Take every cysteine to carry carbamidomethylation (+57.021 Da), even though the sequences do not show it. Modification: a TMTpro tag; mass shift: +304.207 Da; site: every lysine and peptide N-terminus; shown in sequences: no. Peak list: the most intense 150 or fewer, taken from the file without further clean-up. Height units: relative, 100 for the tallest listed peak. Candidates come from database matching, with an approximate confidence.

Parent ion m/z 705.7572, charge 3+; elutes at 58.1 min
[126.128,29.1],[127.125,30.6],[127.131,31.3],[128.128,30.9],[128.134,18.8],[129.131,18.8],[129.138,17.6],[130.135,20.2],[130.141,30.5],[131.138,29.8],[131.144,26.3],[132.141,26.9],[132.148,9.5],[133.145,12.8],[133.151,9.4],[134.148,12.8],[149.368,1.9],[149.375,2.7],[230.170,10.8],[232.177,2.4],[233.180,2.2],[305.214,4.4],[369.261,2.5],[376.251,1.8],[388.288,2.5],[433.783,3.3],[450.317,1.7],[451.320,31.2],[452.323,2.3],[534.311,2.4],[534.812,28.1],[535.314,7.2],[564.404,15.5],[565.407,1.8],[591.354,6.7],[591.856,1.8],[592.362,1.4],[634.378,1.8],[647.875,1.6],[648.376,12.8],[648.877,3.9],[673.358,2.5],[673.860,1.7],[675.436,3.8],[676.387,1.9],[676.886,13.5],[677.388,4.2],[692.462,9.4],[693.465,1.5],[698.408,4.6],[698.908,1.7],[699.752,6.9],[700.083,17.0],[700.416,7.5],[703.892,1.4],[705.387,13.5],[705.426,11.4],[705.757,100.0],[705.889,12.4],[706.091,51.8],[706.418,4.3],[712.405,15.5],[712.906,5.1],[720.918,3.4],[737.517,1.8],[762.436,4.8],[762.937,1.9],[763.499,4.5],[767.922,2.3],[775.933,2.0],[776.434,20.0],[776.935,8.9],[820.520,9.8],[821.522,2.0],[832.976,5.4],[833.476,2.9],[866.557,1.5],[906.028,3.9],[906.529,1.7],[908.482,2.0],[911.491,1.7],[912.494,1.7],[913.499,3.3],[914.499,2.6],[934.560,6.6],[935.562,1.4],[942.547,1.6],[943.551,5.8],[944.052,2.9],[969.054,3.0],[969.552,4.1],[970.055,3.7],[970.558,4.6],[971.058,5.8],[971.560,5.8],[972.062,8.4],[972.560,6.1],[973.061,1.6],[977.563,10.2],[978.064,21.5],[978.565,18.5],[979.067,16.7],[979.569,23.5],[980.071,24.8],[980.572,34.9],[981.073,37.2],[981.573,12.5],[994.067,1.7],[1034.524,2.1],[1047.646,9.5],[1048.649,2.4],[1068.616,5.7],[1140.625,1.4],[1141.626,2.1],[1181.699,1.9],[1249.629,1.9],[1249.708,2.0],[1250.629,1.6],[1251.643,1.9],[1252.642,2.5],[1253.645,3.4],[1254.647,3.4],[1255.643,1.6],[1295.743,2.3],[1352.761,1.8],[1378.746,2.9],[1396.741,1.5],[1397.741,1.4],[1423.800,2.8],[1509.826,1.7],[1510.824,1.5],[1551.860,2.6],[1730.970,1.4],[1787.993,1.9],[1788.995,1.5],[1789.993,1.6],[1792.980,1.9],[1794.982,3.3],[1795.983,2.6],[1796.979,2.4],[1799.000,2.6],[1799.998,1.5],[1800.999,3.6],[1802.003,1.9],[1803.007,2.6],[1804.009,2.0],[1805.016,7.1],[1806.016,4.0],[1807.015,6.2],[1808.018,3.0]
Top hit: KESDLNGAQIK (confidence 99%)
Elemental formula: C74[13C]21H162N18[15N]6O28; Bonds covered: 9 of 10; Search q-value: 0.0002; Protein match: Lamin-B1 (LMNB1, P20700); Observed mass: 2114.250 Da
Peak annotations: y(1) at 451.320, y(2) at 564.404, y(3) at 692.462, y(4) at 763.499, y(5) at 820.520, y(6) at 934.560, y(7) at 1047.646, y(9) at 1249.708, y(10) at 1378.746, b(1) at 737.517, b(1)^2+ at 369.261, b(2) at 866.557, b(2)^2+ at 433.783, b(4) at 1068.616, b(4)^2+ at 534.812, b(5) at 1181.699, b(5)^2+ at 591.354, b(6) at 1295.743, b(6)^2+ at 648.376, b(7) at 1352.761, b(7)^2+ at 676.886, b(8) at 1423.800, b(8)^2+ at 712.405, b(9) at 1551.860, b(9)^2+ at 776.434, b(10)^2+ at 832.976, y(3)-17 at 675.436, b(8)-17^2+ at 703.892, b(9)-17^2+ at 767.922, precursor-18^3+ at 699.752, precursor-17^3+ at 700.083, precursor^3+ at 705.757, intact tag at 305.214, reporter at 126.128, reporter at 127.125, reporter at 127.131, reporter at 128.128, reporter at 128.134, reporter at 129.131, reporter at 129.138, reporter at 130.135, reporter at 130.141, reporter at 131.138, reporter at 131.144, reporter at 132.141, reporter at 132.148, reporter at 133.145, reporter at 133.151, reporter at 134.148, y(1) isotope at 452.323, b(4)^2+ isotope at 535.314, y(2) isotope at 565.407, b(5)^2+ isotope at 591.856, b(5)^2+ 2nd isotope at 592.362, b(6)^2+ isotope at 648.877, b(7)^2+ isotope at 677.388, y(3) isotope at 693.465, precursor-17^3+ isotope at 700.416, precursor^3+ isotope at 706.091, b(8)^2+ isotope at 712.906, b(9)^2+ isotope at 776.935, y(5) isotope at 821.522, b(10)^2+ isotope at 833.476, y(6) isotope at 935.562, y(7) isotope at 1048.649

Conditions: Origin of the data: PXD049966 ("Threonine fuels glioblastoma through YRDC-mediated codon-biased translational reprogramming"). Sample organism: Homo sapiens. The sample: strain: GSC456; material: glioblastoma stem cells; health: glioblastoma; fraction: 04. Enzymatic digestion was performed using trypsin. How were the spectra acquired? On Orbitrap Fusion Lumos, using HCD.